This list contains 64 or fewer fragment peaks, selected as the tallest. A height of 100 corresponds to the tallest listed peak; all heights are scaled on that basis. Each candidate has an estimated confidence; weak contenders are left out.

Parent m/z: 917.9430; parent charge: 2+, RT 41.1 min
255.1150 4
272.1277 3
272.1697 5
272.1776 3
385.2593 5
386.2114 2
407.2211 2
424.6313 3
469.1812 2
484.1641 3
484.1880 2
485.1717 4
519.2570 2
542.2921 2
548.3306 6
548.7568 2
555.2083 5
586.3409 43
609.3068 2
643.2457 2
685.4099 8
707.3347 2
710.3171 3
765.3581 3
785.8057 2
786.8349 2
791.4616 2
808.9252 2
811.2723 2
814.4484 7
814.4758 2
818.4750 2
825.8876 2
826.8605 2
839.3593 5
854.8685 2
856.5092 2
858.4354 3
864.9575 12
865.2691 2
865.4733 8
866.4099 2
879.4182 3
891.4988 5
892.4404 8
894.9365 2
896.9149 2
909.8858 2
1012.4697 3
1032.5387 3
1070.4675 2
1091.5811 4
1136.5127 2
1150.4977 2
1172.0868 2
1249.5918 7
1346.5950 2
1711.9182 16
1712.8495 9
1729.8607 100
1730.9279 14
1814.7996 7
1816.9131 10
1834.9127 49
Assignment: (cam)-GTGITEEFEEVPVQSR
Posterior probability: 0.40
Other possibilities: another sequence or form (prob. 0.60)
Identified fragments: {"y5": 586.3409, "y6": 685.4099, "y7": 814.4484, "b4": 386.2114, "b10": 1150.4977, "b11": 1249.5918, "b12": 1346.5950, "b3-H2O": 255.1150}

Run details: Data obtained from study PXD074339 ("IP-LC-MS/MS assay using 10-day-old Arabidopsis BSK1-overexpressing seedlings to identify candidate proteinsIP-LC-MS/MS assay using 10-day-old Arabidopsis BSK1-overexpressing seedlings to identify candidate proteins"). Material from Arabidopsis thaliana was analysed. Conditions of this sample: material: seedlings; time: 10 days; extract: anti-GFP immunoprecipitation. The proteins underwent trypsin digestion. Acquisition details: instrument timsTOF Pro, fragmentation CID.